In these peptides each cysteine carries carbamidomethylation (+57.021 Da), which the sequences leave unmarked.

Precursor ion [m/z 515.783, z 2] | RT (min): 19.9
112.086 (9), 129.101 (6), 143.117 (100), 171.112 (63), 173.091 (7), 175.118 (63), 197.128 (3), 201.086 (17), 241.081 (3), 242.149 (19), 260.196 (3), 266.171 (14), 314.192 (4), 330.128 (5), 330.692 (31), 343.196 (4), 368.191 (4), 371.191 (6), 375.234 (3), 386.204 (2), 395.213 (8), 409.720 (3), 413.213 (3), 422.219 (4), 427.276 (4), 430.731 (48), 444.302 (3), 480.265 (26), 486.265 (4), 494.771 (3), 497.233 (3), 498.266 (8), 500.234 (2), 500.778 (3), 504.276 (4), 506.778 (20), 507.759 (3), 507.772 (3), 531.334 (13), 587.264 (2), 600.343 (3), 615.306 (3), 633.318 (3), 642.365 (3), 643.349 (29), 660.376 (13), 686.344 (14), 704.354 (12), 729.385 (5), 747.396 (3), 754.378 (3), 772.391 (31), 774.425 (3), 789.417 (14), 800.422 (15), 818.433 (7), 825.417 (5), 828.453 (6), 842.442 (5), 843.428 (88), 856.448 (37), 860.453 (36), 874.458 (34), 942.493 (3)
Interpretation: AVAEESLRR
Est. probability: 99%
Modifications: none | Formula: C42H75N15O15 | Theoretical neutral mass: 1029.5567 Da | Source protein: Aldo/keto reductase (Fjoh_0168, A5FNK4) | Measured neutral mass: 1029.551 Da
Ion assignments:
112.086 9 immonium R-NH3
129.101 6 ?
143.117 100 a2
171.112 63 b2
173.091 7 int AE-CO
175.118 63 y1
197.128 3 ?
201.086 17 int AE
241.081 3 ?
242.149 19 b3
260.196 3 ?
266.171 14 y4++
314.192 4 y2-NH3
330.128 5 int AEE
330.692 31 y5++
343.196 4 a4
368.191 4 ?
371.191 6 b4
375.234 3 ?
386.204 2 y6-H2O++
395.213 8 y6++
409.720 3 ?
413.213 3 ?
422.219 4 y7-NH3++
427.276 4 y3-NH3
430.731 48 y7++
444.302 3 y3
480.265 26 y8++
486.265 4 int ESLR
494.771 3 ?
497.233 3 ?
498.266 8 ?
500.234 2 b5
500.778 3 ?
504.276 4 ?
506.778 20 p-H2O++
507.759 3 ?
507.772 3 ?
531.334 13 y4
587.264 2 b6
600.343 3 ?
615.306 3 ?
633.318 3 ?
642.365 3 y5-H2O
643.349 29 y5-NH3
660.376 13 y5
686.344 14 ?
704.354 12 ?
729.385 5 ?
747.396 3 ?
754.378 3 ?
772.391 31 y6-NH3
774.425 3 ?
789.417 14 y6
800.422 15 ?
818.433 7 ?
825.417 5 ?
828.453 6 a8
842.442 5 y7-H2O
843.428 88 y7-NH3
856.448 37 b8
860.453 36 y7
874.458 34 ?
942.493 3 y8-NH3

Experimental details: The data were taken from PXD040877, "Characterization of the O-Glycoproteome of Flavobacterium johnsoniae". The sample was taken from Flavobacterium johnsoniae UW101. The study characterises the O-glycoproteome of the gliding Bacteroidota bacterium Flavobacterium johnsoniae, identifying glycosylation sites and the major glycan structure. Cells were fractionated into membrane (cell envelope), soluble and culture fluid fractions. Each fraction was separated by SDS-PAGE into 12 bands and analysed. Sample details: strain: UW101; material: soluble fraction; extract: SDS-PAGE gel bands, trypsin digest. The digestion used trypsin. Recorded on Orbitrap Fusion Lumos.